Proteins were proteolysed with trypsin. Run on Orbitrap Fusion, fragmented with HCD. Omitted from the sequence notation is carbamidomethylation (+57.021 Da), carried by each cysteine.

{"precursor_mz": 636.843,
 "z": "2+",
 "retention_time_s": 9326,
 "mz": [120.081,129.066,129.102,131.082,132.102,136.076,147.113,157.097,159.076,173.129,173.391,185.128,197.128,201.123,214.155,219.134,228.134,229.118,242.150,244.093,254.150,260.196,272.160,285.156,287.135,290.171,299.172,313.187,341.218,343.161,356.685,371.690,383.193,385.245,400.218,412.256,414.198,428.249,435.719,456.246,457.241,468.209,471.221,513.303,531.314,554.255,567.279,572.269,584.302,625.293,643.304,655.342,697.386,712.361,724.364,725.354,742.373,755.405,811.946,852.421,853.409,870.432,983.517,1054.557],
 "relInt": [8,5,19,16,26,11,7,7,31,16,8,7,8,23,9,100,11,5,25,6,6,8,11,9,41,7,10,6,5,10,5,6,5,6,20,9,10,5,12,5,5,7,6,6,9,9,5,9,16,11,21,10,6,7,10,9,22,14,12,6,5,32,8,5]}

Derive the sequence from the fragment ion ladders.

Charge 2+ and m/z 636.843 put the neutral mass of the precursor at 1271.671 Da.

The y ions, taken from the C-terminus, build up from water plus a proton (19.018):
y1 132.102: +113.084 = L/I
y2 219.134: +87.032 = S
y3 290.171: +71.037 = A
y5 531.314: +241.143 = a gap, perhaps L/I + Q
Interval from the last y ion to the full peptide (MH+): 741.36 = residues not identified by this step

Series: b; read from: N-terminus; start: a proton (1.007):
b2 159.076: +158.069 = a gap, perhaps A + S, or G + T
b3 287.135: +128.059 = Q
b4 400.218: +113.083 = L/I
b5 457.241: +57.023 = G
b6 572.269: +115.028 = D
b7 643.304: +71.035 = A
b8 742.373: +99.069 = V
b9 870.432: +128.059 = Q
b10 983.517: +113.085 = L/I
b11 1054.557: +71.040 = A
From the end of the b ladder to the whole peptide (MH+, less water): 200.11 = a gap, perhaps L/I + S, or T + V

Putting the steps together: (158.069 Da)QLGDAVQLASL. This is not a full sequence. L stands for leucine or isoleucine, which have the same mass.

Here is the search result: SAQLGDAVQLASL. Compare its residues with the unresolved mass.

158.069 = SA (calculated 158.069)
Its calculated mass is 1271.672 Da, and the precursor gives 1271.671.

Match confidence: 99%
Peaks accounted for:
m/z 131.082: a2
m/z 132.102: y1
m/z 159.076: b2
m/z 185.128: int(LA)
m/z 201.123: y2-H2O
m/z 214.155: int(QL-CO)
m/z 219.134: y2
m/z 228.134: int(VQ)
m/z 242.150: int(QL)
m/z 244.093: int(GDA)
m/z 272.160: y3-H2O
m/z 287.135: b3
m/z 290.171: y3
m/z 299.172: int(QLG)
m/z 313.187: int(AQL)
m/z 341.218: int(VQL)
m/z 343.161: int(GDAV)
m/z 383.193: b4-NH3
m/z 385.245: y4-H2O
m/z 400.218: b4
m/z 412.256: int(AVQL)
m/z 414.198: int(QLGD)
m/z 457.241: b5
m/z 513.303: y5-H2O
m/z 531.314: y5
m/z 554.255: b6-H2O
m/z 572.269: b6
m/z 625.293: b7-H2O
m/z 643.304: b7
m/z 724.364: b8-H2O
m/z 742.373: b8
m/z 852.421: b9-H2O
m/z 853.409: b9-NH3
m/z 870.432: b9
m/z 983.517: b10
m/z 1054.557: b11